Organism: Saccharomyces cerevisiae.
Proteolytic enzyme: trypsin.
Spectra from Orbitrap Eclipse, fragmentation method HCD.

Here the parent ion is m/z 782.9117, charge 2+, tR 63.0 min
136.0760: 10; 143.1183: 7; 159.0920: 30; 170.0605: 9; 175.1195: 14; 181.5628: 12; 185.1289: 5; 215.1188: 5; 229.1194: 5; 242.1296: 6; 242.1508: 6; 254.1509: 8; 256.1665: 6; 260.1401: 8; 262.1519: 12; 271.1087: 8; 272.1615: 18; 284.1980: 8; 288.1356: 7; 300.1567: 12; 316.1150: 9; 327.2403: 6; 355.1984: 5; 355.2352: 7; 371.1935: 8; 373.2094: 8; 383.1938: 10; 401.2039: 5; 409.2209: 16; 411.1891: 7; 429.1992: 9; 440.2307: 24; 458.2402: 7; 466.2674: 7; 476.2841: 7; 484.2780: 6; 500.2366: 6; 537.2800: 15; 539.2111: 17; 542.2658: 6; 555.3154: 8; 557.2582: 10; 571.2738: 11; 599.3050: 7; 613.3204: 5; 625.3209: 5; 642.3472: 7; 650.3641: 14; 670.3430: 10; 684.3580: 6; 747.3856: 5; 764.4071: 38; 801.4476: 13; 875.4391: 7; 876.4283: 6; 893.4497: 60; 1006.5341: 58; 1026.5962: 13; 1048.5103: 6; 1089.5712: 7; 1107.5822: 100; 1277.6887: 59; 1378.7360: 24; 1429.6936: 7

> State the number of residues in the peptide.
Its length is 12 residues.

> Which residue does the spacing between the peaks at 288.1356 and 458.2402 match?
Observed difference: 170.1046. Matching residue: lysine (K) with acetylation. Residue mass: 170.1055.

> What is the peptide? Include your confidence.
WTK[+42.0106]TLENLQFSR
Probability: 99%
Other candidates: none

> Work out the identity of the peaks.
imm K(ac): 143.1183
imm W: 159.0920
y1: 175.1195
LQ internal: 242.1508
TK[+42.0106]-18 internal: 254.1509
a2: 260.1401
y2: 262.1519
TK[+42.0106] internal: 272.1615
b2: 288.1356
TK[+42.0106]T-18 internal: 355.1984
TK[+42.0106]T internal: 373.2094
y3: 409.2209
b3-18: 440.2307
b3: 458.2402
y4: 537.2800
b4-17: 542.2658
y5: 650.3641
y6-17: 747.3856
y6: 764.4071
y7-18: 875.4391
y7-17: 876.4283
y7: 893.4497
y8: 1006.5341
y9-18: 1089.5712
y9: 1107.5822
y10: 1277.6887
y11: 1378.7360